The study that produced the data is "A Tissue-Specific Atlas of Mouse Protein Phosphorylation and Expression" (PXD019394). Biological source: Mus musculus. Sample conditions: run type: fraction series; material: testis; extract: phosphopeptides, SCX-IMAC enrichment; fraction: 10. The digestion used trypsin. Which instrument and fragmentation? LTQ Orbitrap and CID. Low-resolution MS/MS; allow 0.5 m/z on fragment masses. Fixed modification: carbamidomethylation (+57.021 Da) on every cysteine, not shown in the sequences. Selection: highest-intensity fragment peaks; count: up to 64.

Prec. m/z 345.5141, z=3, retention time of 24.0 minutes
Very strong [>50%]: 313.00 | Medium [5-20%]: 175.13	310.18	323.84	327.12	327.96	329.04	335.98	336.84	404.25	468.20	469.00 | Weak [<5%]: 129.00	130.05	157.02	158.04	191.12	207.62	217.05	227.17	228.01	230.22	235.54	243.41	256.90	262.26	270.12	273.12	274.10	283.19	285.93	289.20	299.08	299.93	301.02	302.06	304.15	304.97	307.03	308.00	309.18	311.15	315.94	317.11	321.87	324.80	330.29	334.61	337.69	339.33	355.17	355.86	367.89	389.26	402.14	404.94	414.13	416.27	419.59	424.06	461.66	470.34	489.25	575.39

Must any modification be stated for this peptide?
Yes. Present: phosphorylation on S5.

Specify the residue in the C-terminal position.
K, lysine.

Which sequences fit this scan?
#1 VKPES[Phospho]PIGK (confidence 95%)

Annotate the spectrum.
y4^2+ 207.62 | b5-98^2+ 262.26 | precursor-98^3+ 313.00 | y3 317.11 | y7-98^2+ 355.17 | y7^2+ 404.25 | b7^2+ 416.27 | y8^2+ 468.20

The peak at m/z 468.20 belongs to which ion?
What appears at m/z 468.20 is y8^2+, namely the last 8 residues (KPESPIGK), charge 2+.

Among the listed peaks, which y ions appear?
y3, y4, y7 and y8.

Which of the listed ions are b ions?
b7.

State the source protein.
Fanconi anemia group J protein homolog (Brip1, Q5SXJ3), residues 193 to 201.